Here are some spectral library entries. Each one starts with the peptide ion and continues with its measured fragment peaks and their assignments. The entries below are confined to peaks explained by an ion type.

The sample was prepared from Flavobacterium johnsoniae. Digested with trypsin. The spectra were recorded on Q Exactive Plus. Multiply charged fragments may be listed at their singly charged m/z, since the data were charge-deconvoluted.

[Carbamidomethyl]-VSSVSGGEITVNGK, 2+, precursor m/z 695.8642
129.102	100	a1
130.087	3	y1-NH3
147.113	8	y1
187.109	3	y2-NH3
187.144	13	int. IT-CO
204.134	7	y2
215.139	4	int. IT
216.134	15	a2
226.119	11	b2-H2O
244.129	23	b2
301.151	4	y3-NH3
313.150	30	b3-H2O
318.177	16	y3
412.218	15	b4-H2O
417.246	8	y4
518.294	16	y5
631.376	4	y6
817.443	5	y8
874.460	25	y9
944.470	4	y10-NH3
961.493	53	y10
1060.564	10	y11
1147.597	33	y12
1234.632	22	y13
Confidence: 85%

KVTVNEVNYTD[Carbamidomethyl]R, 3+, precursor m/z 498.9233
136.075	60	Imm-Y
158.092	5	y1-NH3
175.120	32	y1
216.098	8	y3-NH3++
329.219	5	b3
347.167	5	y2
448.217	24	y3
525.307	7	b5-NH3
542.328	9	b5
611.276	15	y4
654.349	7	b6-NH3
671.367	36	b6
708.291	18	y5-NH3
725.319	100	y5
770.451	6	b7
824.384	7	y6
Confidence: 90%